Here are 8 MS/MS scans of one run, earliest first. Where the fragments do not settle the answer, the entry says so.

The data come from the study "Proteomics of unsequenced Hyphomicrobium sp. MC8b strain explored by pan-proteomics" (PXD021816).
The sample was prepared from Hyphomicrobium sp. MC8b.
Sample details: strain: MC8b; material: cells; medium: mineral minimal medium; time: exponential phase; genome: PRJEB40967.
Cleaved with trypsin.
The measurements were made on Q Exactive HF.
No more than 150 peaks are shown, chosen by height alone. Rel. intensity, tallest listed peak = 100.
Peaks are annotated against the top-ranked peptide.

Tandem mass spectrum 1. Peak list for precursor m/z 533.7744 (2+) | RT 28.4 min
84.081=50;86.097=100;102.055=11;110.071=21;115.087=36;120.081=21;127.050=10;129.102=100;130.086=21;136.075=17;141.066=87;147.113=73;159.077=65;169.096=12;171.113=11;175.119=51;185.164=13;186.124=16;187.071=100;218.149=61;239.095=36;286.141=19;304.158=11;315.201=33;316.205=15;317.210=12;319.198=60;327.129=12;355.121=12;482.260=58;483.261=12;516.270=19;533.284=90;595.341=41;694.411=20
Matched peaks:
147.113,y1+
218.149,y2+
319.198,y3+
482.260,y4+
595.341,y5+
694.411,y6+
187.071,b2+
129.102,y1-H2O+
130.086,y1-NH3+
355.121,b4-H2O+
159.077,a2+
286.141,internal-GEV
84.081,immonium K-NH3
86.097,immonium L/I
102.055,immonium E
136.075,immonium Y
483.261,y4+ iso1
Proposed peptides:
1) ADGEVIYTAK - 99%
Mods: none
Elemental formula: C47H75N11O17
Error: +0.0 ppm

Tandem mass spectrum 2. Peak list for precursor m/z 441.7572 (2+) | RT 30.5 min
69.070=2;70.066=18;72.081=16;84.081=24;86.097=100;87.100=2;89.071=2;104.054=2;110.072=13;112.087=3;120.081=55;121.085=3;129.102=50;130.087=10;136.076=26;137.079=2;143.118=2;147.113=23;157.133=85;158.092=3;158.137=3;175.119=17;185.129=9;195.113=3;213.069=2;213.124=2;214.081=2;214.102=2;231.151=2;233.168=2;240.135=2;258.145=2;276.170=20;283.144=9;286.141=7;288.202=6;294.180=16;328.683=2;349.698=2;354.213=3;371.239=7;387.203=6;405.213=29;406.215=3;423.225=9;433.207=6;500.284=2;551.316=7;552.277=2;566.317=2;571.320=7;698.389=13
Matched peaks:
147.113,y1+
294.180,y2+
423.225,y3+
551.316,y4+
698.389,y5+
349.698,y5++
185.129,b2+
129.102,y1-H2O+
130.087,y1-NH3+
276.170,y2-H2O+
405.213,y3-H2O+
571.320,b5-H2O+
157.133,a2+
240.135,internal-KE-H2O
258.145,internal-KE
84.081,immonium K-NH3
86.097,immonium L/I
120.081,immonium F
87.100,immonium L/I iso1
121.085,immonium F iso1
158.137,a2+ iso1
406.215,y3-H2O+ iso1
Proposed peptides:
1) AIFKEFK - 90%
Mods: none
Elemental formula: C44H67N9O10
Error: -1.4 ppm

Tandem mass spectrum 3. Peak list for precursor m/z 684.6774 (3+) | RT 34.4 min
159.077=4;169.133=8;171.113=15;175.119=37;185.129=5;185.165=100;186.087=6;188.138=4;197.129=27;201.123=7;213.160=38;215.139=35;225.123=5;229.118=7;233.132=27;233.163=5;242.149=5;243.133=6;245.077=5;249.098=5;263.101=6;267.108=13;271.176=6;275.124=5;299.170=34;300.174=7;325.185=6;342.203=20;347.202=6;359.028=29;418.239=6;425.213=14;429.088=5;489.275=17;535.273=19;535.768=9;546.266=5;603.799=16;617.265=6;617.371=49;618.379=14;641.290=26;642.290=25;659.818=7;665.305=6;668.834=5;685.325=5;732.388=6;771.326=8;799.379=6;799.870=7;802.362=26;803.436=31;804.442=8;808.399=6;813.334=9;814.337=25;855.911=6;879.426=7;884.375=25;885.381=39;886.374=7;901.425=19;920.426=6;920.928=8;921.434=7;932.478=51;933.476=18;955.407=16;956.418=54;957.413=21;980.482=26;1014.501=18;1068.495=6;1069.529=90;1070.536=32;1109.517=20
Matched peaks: none
Proposed peptides: no confident match

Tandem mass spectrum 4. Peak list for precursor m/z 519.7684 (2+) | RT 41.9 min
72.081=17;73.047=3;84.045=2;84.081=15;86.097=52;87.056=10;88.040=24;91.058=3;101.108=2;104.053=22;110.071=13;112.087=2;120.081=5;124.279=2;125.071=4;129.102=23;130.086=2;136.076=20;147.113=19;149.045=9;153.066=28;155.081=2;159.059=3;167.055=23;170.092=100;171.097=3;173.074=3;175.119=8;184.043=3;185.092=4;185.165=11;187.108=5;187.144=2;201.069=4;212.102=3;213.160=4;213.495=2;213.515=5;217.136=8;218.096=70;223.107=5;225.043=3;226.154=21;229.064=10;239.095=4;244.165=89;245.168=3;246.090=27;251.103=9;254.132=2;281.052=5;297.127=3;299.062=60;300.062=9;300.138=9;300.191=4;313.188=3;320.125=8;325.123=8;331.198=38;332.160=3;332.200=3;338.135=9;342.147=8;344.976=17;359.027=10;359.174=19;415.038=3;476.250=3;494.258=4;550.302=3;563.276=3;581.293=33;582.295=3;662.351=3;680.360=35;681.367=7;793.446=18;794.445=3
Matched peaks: none
Proposed peptides: no peptide assigned

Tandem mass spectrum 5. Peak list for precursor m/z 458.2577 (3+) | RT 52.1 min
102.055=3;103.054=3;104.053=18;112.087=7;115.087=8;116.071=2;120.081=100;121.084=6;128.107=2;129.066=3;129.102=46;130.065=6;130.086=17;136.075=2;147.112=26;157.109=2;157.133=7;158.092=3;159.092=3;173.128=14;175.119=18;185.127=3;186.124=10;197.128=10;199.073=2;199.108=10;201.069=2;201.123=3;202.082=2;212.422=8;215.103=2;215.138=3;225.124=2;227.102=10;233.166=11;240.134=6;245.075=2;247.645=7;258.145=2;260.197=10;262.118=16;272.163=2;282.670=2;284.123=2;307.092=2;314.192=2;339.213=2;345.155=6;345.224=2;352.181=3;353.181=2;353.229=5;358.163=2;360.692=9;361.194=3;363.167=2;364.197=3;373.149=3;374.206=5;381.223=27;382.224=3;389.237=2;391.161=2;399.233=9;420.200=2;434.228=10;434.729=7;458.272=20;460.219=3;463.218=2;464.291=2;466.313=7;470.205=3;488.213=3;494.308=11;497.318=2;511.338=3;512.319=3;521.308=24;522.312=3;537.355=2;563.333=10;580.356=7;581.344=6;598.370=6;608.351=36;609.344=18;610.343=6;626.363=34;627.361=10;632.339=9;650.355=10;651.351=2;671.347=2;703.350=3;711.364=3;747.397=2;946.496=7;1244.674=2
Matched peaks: none
Proposed peptides: no confident match

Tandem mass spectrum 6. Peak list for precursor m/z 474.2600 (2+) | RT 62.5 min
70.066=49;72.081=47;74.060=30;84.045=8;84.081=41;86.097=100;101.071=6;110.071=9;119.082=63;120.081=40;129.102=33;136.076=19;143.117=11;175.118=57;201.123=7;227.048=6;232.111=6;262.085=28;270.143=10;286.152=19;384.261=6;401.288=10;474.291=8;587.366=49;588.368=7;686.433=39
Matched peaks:
175.118,y1+
401.288,y3+
587.366,y4+
686.433,y5+
262.085,b2+
384.261,y3-NH3+
74.060,a1+
286.152,internal-VW
72.081,immonium V
86.097,immonium L/I
588.368,y4+ iso1
Proposed peptides:
1) TC(cam)VWLLR - 80%

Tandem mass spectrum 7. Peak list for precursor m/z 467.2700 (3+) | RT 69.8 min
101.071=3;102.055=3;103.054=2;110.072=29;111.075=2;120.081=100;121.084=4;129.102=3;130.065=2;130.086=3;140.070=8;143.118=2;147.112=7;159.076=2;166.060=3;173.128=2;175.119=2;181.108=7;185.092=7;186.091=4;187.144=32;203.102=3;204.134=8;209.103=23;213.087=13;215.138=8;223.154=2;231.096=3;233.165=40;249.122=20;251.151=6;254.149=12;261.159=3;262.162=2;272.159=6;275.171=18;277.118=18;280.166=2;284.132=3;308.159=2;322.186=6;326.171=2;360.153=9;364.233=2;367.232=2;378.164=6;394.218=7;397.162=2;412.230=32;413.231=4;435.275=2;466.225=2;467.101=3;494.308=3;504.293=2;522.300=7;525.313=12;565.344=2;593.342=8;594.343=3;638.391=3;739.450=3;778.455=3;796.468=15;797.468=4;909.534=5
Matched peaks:
147.112,y1+
204.134,y2+
275.171,y3+
412.230,y4+
525.313,y5+
638.391,y6+
129.102,y1-H2O+
130.086,y1-NH3+
394.218,y4-H2O+
322.186,internal-IHA
364.233,internal-LIH
102.055,immonium E
110.072,immonium H
111.075,immonium H iso1
413.231,y4+ iso1
Proposed peptides:
1) IYETLAALIHAGK - 95%
Mods: none
Elemental formula: C65H106N16O18
Error: +0.8 ppm

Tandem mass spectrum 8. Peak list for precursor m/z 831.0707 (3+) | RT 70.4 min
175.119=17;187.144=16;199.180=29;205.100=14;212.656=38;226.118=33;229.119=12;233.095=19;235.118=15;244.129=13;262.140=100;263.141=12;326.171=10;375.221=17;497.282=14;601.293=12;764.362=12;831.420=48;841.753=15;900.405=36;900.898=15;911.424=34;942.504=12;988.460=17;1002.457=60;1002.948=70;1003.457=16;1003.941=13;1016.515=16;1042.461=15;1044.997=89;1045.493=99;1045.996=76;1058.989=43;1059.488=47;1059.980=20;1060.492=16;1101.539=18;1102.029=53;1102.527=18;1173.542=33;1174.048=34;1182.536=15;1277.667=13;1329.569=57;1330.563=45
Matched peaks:
262.140,y2+
375.221,y3+
1277.667,y11+
601.293,b5+
764.362,b6+
911.424,b7+
1042.461,b8+
1329.569,b11+
900.405,b15++
1002.457,b17++
1058.989,b18++
244.129,y2-H2O+
187.144,a2+
205.100,internal-MT-CO
229.119,internal-LD
233.095,internal-MT
263.141,y2+ iso1
900.898,b15++ iso1
1059.488,b18++ iso1
1330.563,b11+ iso1
Proposed peptides:
1) TLDRDYFMTADQARDFGIIDK - 99%
Mods: none
Elemental formula: C109H167N29O36S
Error: +2.1 ppm